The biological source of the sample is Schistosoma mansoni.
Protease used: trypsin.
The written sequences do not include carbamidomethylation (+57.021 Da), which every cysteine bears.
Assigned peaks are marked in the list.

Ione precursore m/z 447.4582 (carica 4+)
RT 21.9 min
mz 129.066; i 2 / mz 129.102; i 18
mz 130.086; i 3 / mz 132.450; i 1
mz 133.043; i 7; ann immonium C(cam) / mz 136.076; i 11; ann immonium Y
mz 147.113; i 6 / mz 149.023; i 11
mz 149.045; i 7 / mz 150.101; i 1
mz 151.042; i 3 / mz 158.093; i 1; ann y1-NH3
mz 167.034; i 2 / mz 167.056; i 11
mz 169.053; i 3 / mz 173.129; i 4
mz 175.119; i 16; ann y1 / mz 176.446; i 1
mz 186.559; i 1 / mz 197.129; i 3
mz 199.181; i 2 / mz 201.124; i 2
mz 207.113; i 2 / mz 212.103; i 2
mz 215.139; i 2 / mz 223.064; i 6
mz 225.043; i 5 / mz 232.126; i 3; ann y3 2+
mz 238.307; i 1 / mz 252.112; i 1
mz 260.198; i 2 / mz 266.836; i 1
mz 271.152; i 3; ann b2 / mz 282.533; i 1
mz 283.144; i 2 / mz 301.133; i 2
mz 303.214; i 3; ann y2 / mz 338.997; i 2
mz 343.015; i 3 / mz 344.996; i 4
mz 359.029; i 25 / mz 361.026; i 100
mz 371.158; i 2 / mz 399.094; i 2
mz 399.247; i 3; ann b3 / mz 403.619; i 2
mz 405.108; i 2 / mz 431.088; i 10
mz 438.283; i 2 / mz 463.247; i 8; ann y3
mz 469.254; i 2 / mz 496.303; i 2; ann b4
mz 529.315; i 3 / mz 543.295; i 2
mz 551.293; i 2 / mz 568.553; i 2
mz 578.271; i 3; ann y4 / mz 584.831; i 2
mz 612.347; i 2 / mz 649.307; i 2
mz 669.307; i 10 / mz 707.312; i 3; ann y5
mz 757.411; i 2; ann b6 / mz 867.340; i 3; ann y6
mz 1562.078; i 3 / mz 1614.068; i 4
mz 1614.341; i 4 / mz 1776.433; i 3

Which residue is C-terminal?
That is arginine (R).

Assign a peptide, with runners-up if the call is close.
{"NRKPNFYCEDCKR": "99%"}

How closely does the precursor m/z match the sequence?
The calculated m/z equals 447.4583; accordingly, the error equals -0.1 ppm.